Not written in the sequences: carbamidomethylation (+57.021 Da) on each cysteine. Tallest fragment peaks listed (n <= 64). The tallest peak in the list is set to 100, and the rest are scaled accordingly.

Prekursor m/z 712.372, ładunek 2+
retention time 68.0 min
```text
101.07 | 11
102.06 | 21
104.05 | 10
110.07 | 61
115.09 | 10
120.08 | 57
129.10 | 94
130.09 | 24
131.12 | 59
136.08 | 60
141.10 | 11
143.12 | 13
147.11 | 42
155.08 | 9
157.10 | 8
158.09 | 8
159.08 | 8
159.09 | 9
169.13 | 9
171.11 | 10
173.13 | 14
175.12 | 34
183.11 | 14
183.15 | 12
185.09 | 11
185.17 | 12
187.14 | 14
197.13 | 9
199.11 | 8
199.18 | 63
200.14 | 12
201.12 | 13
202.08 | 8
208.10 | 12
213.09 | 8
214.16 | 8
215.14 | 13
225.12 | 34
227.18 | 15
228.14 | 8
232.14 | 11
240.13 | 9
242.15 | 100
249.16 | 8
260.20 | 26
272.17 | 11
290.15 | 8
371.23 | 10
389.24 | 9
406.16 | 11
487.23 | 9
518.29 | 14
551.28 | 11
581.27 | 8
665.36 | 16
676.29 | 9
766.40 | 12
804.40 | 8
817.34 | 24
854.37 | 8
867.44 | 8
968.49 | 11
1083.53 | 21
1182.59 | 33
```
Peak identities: y1 +K = 147.11 | y2 +I = 260.20 | y3 +E = 389.24 | y4 +E = 518.29 | y5 +F = 665.36 | y6 +T = 766.40 | y7 +T = 867.44 | y8 +T = 968.49 | y9 +D = 1083.53 | y10 +V = 1182.59 | b2 +IQ = 242.15 | y1-H2O = 129.10 | y1-NH3 = 130.09 | y3-H2O = 371.23 | b2-NH3 = 225.12 | a2 = 214.16 | int FEE = 406.16 | imm Q = 101.07 | imm E = 102.06 | imm F = 120.08
Peptide matches:
- IQVDTTTFEEIK | 99%
PTMs: none
Calculated monoisotopic mass: 1422.7242 Da
Bond coverage: 10 of 11
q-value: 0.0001
Species: Kuenenia stuttgartiensis
Neutral mass: 1422.729 Da
Residues whose order the peaks leave open: I1-Q2

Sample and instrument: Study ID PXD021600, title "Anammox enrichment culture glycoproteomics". The study covers Candidatus Kuenenia stuttgartensis and Candidatus Brocadia sapporoensis. Experimental condition: material: enrichment culture biomass. Digestion: trypsin. Setup: Q Exactive, HCD.